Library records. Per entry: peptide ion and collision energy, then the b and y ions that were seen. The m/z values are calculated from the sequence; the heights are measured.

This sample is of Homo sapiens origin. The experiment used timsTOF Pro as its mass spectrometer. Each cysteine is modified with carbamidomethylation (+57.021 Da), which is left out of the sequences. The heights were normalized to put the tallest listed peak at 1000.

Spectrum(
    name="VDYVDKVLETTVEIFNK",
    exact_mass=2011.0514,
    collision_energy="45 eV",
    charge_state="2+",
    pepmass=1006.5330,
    mzs=np.array([378.166,408.224,477.234,521.308,592.261,650.351,720.356,749.419,819.425,932.509,951.515,1061.551,1080.557,1162.599,1193.641,1535.832]),
    intensities=np.array([398,602,628,1000,230,646,407,221,239,186,522,407,186,734,416,451]),
    label=["b3","y3","b4","y4","b5","y5","b6","y6","b7","b8","y8","b9","y9","b10","y10","y13"]
)

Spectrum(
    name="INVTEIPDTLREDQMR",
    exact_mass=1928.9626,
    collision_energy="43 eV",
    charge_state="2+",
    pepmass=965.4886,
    mzs=np.array([327.203,434.218,557.293,678.288,767.430,834.389]),
    intensities=np.array([942,981,692,1000,442,596]),
    label=["b3","y3","b5","y5","b7","y6"]
)

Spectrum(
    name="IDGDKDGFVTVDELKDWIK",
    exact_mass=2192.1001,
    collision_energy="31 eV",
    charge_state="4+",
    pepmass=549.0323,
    mzs=np.array([229.118,260.197,265.134,286.140,345.203,401.745,446.276,466.266,523.779,529.262,561.303,573.314,623.838,689.398,701.310,752.862,802.482,832.930,848.378,931.525,947.447,954.491,1046.552,1048.495,1145.620,1246.668]),
    intensities=np.array([312,435,247,175,227,357,656,493,624,214,591,292,1000,416,351,169,403,299,169,175,182,208,338,162,409,396]),
    label=["b2","y2","b5++","b3","y5++","y6++","y3","y7++","y8++","b5","y4","y9++","y10++","y5","b7","b14++","y6","y14++","b8","y7","b9","y16++","y8","b10","y9","y10"]
)

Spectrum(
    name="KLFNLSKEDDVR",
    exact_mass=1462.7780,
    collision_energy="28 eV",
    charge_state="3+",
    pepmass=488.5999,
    mzs=np.array([274.187,381.193,389.214,424.709,480.779,503.298,504.241,538.273,538.293,611.807,616.382,633.284,645.340,668.349,703.414,761.379,848.411,961.495,1075.538]),
    intensities=np.array([872,504,642,707,542,101,624,1000,651,642,404,707,239,670,202,542,404,358,119]),
    label=["y2","y6++","y3","y7++","b8++","b4","y4","y9++","b9++","y10++","b5","y5","b11++","y11++","b6","y6","y7","y8","y9"]
)

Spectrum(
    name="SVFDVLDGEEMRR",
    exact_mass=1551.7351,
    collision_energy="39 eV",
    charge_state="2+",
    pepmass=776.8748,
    mzs=np.array([334.176,449.203,462.261,548.271,591.303,661.356,720.346,776.383,777.367,833.404,892.394,1005.478,1219.574,1366.642]),
    intensities=np.array([606,664,361,402,361,451,492,639,1000,164,295,287,369,90]),
    label=["b3","b4","y3","b5","y4","b6","y5","b7","y6","b8","y7","y8","y10","y11"]
)

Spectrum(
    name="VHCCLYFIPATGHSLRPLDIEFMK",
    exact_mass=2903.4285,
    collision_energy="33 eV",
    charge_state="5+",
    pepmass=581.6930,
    mzs=np.array([237.135,278.153,397.165,417.175,425.222,554.264,557.196,574.810,631.352,667.348,670.280,674.868,743.398,771.909,822.432,833.343,857.951,906.477,980.412,992.512,1005.495,1148.613]),
    intensities=np.array([396,741,759,69,592,264,874,241,489,270,1000,132,368,356,402,851,328,264,270,264,63,155]),
    label=["b2","y2","b3","b6++","y3","y4","b4","y9++","y10++","y5","b5","y11++","y12++","y13++","y14++","b6","y15++","y16++","b7","y8","b17++","y9"]
)